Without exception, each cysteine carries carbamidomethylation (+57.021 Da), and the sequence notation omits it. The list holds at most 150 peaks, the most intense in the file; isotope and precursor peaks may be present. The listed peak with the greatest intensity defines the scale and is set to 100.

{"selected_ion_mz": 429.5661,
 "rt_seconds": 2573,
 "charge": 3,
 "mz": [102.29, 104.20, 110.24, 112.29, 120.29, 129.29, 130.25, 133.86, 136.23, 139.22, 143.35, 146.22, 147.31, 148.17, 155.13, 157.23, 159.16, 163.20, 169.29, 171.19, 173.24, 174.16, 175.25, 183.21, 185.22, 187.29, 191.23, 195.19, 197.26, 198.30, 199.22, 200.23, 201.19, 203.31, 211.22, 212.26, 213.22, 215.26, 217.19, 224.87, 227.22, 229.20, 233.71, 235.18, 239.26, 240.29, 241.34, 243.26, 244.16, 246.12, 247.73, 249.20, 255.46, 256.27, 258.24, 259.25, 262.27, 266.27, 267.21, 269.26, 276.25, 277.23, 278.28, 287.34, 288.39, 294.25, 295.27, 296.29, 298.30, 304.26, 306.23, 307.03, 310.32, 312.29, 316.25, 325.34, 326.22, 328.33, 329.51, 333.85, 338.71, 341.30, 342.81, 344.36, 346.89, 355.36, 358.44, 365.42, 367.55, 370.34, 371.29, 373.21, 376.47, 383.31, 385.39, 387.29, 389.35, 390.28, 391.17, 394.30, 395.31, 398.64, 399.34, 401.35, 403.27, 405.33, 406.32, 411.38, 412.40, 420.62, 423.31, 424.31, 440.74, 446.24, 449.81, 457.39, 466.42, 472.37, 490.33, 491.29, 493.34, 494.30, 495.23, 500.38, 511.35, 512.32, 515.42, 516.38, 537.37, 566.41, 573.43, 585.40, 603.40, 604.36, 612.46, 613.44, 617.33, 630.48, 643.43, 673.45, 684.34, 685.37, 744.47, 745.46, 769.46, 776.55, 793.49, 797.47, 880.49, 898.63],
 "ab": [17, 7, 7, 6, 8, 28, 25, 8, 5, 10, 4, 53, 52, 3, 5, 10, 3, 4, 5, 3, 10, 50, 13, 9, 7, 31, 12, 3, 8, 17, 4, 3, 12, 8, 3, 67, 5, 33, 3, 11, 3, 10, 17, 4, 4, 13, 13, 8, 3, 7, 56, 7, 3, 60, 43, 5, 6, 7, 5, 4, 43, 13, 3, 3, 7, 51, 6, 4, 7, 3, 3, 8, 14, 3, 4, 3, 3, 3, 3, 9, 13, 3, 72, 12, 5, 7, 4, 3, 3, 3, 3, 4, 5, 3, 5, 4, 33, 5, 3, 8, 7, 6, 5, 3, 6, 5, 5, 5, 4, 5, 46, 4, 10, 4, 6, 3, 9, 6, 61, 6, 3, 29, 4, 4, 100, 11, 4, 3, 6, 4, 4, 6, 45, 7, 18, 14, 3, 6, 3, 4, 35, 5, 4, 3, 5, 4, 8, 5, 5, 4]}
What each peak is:
imm(H): 110.24
b3++: 212.26
b4++: 247.73
a2: 266.27
y2: 276.25
b2: 294.25
b5-H2O++: 333.85
b5++: 342.81
y3: 389.35
b3: 423.31
b3 isotope: 424.31
y4: 490.33
y4 isotope: 491.29
b4: 494.30
b4 isotope: 495.23
y5: 603.40
y5 isotope: 604.36
b5: 684.34
b5 isotope: 685.37
y6: 793.49
b6: 797.47
b7: 898.63
First choice: RHEAW[Trp->Kynurenin]ITLEK (90%)
Monoisotopic mass: 1285.6779 Da; Backbone bonds with an ion: 7 of 9; Observed mass: 1285.676 Da; Order not shown by the fragments: R1-H2, E9-K10

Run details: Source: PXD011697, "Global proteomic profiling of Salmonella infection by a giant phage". The protease used was trypsin. Spectra were acquired on Orbitrap Fusion Lumos. Fragments were measured at unit resolution, so match them within 0.5 m/z.